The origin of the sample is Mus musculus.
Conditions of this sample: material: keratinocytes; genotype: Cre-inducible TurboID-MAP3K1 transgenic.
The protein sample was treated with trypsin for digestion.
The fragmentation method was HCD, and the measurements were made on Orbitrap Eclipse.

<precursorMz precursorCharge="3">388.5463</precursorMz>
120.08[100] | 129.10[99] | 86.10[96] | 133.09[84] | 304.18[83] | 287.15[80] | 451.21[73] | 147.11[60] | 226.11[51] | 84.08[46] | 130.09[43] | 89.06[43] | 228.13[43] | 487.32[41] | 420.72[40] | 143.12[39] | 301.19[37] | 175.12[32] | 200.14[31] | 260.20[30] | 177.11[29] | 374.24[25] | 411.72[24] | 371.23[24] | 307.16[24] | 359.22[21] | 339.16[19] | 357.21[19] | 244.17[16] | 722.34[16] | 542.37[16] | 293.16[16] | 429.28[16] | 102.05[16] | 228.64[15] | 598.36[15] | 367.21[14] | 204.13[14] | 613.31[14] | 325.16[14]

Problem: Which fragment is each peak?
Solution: [(147.11, "y1"), (260.20, "y2"), (374.24, "y3"), (487.32, "y4"), (244.17, "y4²⁺"), (357.21, "y6²⁺"), (304.18, "b2"), (451.21, "b3"), (226.11, "b3²⁺"), (129.10, "y1-H2O"), (130.09, "y1-NH3"), (598.36, "y5-H2O"), (287.15, "b2-NH3"), (613.31, "b5-CH4SO"), (367.21, "prec-CH4SO³⁺"), (200.14, "internal-IN-CO"), (228.13, "internal-IN"), (84.08, "imm. K-NH3"), (86.10, "imm. L/I"), (102.05, "imm. E"), (120.08, "imm. F")]

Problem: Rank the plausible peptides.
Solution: FRM(+15.99)PEINIK
Est. probability: 99%
Other possibilities: none in contention

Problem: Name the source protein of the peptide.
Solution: AHNAK nucleoprotein (Ahnak, E9Q616), residues 4615 to 4623.

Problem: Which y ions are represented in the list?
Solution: y1, y2, y3, y4 and y6.